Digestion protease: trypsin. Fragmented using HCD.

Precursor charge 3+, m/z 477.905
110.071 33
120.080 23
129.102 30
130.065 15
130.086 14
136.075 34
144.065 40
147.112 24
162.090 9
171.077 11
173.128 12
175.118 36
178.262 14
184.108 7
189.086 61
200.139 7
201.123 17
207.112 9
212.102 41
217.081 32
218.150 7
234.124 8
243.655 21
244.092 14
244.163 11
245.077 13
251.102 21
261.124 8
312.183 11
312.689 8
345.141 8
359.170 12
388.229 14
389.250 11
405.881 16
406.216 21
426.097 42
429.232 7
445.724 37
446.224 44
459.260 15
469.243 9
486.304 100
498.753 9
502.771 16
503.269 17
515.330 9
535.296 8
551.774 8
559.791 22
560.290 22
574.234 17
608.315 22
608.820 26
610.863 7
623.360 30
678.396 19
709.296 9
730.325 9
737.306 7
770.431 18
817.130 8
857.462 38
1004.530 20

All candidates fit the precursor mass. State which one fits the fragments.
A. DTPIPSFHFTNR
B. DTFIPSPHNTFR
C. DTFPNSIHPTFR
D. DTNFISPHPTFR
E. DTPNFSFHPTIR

DTPNFSFHPTIR, listed as E.

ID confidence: 0.99
Interpreted peaks:
mz,ion
110.071,Imm-H
120.080,Imm-F
175.118,y1
189.086,a2
217.081,b2
243.655,y4²⁺
312.183,y5²⁺
359.170,internal PNF
389.250,y3
405.881,y10³⁺
406.216,y10³⁺ 13C
429.232,y7²⁺
486.304,y4
502.771,y8²⁺
503.269,y8²⁺ 13C
559.791,y9²⁺
560.290,y9²⁺ 13C
608.315,y10²⁺
608.820,y10²⁺ 13C
623.360,y5
730.325,internal PNFSFH
770.431,y6
857.462,y7
1004.530,y8